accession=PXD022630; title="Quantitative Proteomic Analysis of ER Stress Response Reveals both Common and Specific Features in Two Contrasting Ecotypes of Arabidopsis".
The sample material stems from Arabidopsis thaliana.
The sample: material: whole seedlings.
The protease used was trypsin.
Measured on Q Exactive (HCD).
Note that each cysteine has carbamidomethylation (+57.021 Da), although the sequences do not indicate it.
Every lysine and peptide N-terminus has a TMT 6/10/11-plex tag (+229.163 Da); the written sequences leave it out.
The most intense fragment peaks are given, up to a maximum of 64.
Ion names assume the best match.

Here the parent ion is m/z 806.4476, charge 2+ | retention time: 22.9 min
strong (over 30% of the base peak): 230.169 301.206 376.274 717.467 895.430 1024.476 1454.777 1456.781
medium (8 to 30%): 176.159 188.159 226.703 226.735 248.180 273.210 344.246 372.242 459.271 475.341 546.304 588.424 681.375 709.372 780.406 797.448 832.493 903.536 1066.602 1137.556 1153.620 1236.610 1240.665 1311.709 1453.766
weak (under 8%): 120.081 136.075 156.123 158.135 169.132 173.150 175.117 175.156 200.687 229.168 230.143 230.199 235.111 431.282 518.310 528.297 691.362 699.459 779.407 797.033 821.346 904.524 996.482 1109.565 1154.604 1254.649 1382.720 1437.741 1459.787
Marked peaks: 230.17 = cleaved tag; 376.27 = y1; 895.43 = b7; 1024.48 = b8; 717.47 = y4; 301.21 = b1; 475.34 = y2; 372.24 = b2; 1137.56 = b9; 546.30 = b4; 459.27 = b3; 273.21 = a1; 709.37 = b5; 588.42 = y3; 1236.61 = b10; 344.25 = a2; 832.49 = y5; 780.41 = b6; 1311.71 = y10; 1240.67 = y9; 903.54 = y6; 681.38 = a5; 797.45 = precursor-H2O^2; 1066.60 = y7; 1153.62 = y8; 518.31 = a4; 996.48 = a8; 136.08 = immonium Y; 528.30 = b4-H2O; 904.52 = y6+i; 431.28 = a3; 1109.57 = a9; 691.36 = b5-H2O; 1154.60 = y8+i; 699.46 = y4-H2O
Match: AASSYADELVK (prob. 99%)
PTMs: only the fixed ones
Elemental formula: C66[13C]8H120N14[15N]2O23
Precursor mass error: -7.1 ppm
Explained intensity: 74%
Bonds covered: 10 of 10
Precursor neutral mass: 1610.881 Da